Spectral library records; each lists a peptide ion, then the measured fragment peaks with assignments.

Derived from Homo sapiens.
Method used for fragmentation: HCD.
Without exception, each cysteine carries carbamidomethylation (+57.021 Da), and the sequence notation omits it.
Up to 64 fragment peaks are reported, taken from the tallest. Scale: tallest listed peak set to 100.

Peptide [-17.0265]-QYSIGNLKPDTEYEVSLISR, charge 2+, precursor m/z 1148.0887
[120.081, 8] [129.102, 28] [136.076, 25](Y immonium) [137.116, 4] [138.055, 8] [155.081, 5]
[155.117, 4] [168.066, 3] [172.071, 8](internal-GN) [173.128, 8](internal-SI-CO) [175.119, 18](y1) [185.092, 4](internal-PD-CO)
[185.127, 6] [200.139, 4](internal-NL-CO) [201.123, 9](internal-SI) [204.086, 5] [213.087, 5](internal-PD) [226.118, 4]
[228.133, 5](internal-NL) [240.134, 4] [242.186, 6](internal-LK) [262.151, 6](y2) [285.155, 16](internal-IGN) [314.135, 5](internal-PDT)
[329.190, 3] [362.134, 9](b3) [372.188, 5](internal-SIGN) [375.237, 3](y3) [396.224, 8] [429.213, 16]
[447.223, 21](a4) [457.207, 17](b4-H2O) [475.218, 23](b4) [514.225, 4](b5-H2O) [532.238, 23](b5) [570.301, 4]
[575.352, 8](y5) [601.259, 8] [628.343, 16] [638.358, 4] [646.278, 8](b6) [674.420, 9](y6)
[759.365, 21](b7) [768.894, 8](y13 2+) [791.409, 5] [801.400, 3] [803.469, 5](y7) [837.964, 4]
[904.466, 5] [935.439, 3] [952.466, 37] [966.528, 9](y8) [968.457, 4] [1095.561, 5](y9)
[1099.545, 4](b10) [1138.557, 6] [1139.568, 7](p-NH3 2+) [1190.571, 4] [1196.615, 20](y10) [1277.609, 5]
[1311.641, 5](y11) [1390.685, 8](y12-H2O) [1408.695, 100](y12) [1536.791, 11](y13)
Match confidence: near certain